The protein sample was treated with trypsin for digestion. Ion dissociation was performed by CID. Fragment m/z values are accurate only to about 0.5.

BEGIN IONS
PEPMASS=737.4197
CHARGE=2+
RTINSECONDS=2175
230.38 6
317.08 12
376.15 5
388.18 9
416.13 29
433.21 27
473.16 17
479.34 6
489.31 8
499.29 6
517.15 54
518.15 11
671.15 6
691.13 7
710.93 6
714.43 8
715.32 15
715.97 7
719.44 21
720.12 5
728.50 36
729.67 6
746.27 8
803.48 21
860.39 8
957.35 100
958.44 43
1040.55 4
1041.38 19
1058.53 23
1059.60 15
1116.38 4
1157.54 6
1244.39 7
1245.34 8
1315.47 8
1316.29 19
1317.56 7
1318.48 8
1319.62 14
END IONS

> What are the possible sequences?
1. [TMT6plex]-SVTPGGPSEGK[TMT6plex] (very strong, 99%)

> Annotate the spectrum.
b1 (317.08) | y1 (376.15) | a2 (388.18) | b2 (416.13) | y2 (433.21) | y8++ (479.34) | a3 (489.31) | b3-H2O (499.29) | b3 (517.15) | b3 13C (518.15) | b5 (671.15) | parent-H2O++ (728.50) | y5 (746.27) | y6 (803.48) | y7 (860.39) | y8 (957.35) | y8 13C (958.44) | y9-H2O (1040.55) | b9 (1041.38) | y9 (1058.53) | y9 13C (1059.60) | y10 (1157.54)

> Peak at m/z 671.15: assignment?
The ion b5 gives the peak at m/z 671.15; it corresponds to the first 5 residues (SVTPG), charge 1+.

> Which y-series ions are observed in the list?
y1, y2, y5, y6, y7, y8, y9 and y10.